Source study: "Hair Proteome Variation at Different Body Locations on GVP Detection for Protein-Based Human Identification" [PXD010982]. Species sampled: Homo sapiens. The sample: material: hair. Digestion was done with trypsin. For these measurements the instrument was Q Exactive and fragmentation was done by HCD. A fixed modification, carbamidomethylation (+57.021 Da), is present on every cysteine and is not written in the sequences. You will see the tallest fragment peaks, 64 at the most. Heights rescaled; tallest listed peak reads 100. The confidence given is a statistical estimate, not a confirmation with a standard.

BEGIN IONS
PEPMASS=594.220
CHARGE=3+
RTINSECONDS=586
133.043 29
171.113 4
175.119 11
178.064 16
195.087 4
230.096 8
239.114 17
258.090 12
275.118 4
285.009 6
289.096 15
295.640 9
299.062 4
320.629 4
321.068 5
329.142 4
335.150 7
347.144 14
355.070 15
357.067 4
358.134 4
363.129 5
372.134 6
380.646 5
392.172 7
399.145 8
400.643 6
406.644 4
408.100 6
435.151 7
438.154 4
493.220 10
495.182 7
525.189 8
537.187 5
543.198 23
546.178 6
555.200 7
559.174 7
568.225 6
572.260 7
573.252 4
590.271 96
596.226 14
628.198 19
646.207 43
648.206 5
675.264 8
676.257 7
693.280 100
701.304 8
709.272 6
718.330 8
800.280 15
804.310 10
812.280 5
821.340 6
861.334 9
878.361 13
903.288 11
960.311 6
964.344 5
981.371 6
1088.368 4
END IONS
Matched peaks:
m/z 133.043: C(cam) immonium
m/z 175.119: y1
m/z 239.114: b2
m/z 289.096: int(CQ)
m/z 321.068: int(CC)
m/z 335.150: y2
m/z 347.144: y5 2+
m/z 363.129: b6-H2O 2+
m/z 372.134: b6 2+
m/z 399.145: b3
m/z 400.643: b7 2+
m/z 408.100: int(CCS)
m/z 495.182: y3
m/z 559.174: b4
m/z 568.225: y9 2+
m/z 596.226: y4
m/z 628.198: b5-H2O
m/z 646.207: b5
m/z 675.264: y5-H2O
m/z 676.257: y5-NH3
m/z 693.280: y5
m/z 800.280: b7
m/z 804.310: y6-NH3
m/z 821.340: y6
m/z 960.311: b8
m/z 964.344: y7-NH3
m/z 981.371: y7
m/z 1088.368: b9
Proposed peptide: THCCSPGCQPTCCR
Confidence in the match: 0.99
Elemental formula: C65H105N25O24S5
Calculated monoisotopic mass: 1779.6368 Da
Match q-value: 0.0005
Protein match: Keratin-associated protein 9-6 (KRTAP9-6, A8MVA2)
Species: Homo sapiens